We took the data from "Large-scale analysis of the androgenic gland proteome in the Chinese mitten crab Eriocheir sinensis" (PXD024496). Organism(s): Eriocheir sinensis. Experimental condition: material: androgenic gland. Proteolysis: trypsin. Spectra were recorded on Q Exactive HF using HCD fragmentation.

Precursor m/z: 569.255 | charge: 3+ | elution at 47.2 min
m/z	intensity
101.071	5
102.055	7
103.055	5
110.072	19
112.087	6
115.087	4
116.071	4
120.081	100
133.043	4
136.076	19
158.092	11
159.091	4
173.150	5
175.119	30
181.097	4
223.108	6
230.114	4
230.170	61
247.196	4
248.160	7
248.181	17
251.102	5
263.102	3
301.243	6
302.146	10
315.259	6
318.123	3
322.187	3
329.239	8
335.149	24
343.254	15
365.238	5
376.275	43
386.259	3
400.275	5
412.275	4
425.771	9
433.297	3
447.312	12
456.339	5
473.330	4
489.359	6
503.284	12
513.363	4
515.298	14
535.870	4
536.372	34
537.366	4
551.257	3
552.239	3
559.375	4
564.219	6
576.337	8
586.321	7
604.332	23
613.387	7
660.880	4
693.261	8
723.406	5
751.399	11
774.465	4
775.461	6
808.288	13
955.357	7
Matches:
1) (tmt)-LC(cam)TFFDENDC(cam)R	99%
PTMs: a TMT 6/10/11-plex tag on the N-terminus, carbamidomethylation on C2 and carbamidomethylation on C10; Elemental formula: C69[13C]4H109N18[15N]O24S2; Calculated monoisotopic mass: 1704.7439 Da; Intensity explained: 53%; Bonds covered: 9 of 10; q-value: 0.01; Order taken from the database: N8-D9
Ion assignments: y1+ at 175.119, y2+ at 335.149, y4+ at 564.219, y5+ at 693.261, y6+ at 808.288, y7+ at 955.357, b1+ at 343.254, b2+ at 503.284, b3+ at 604.332, b4+ at 751.399, y1-NH3+ at 158.092, y2-NH3+ at 318.123, b3-H2O+ at 586.321, a1+ at 315.259, a3+ at 576.337, a4+ at 723.406, internal FD at 263.102, immonium E at 102.055, immonium R-NH3 at 112.087, immonium F at 120.081, immonium C(cam) at 133.043, whole tag at 230.170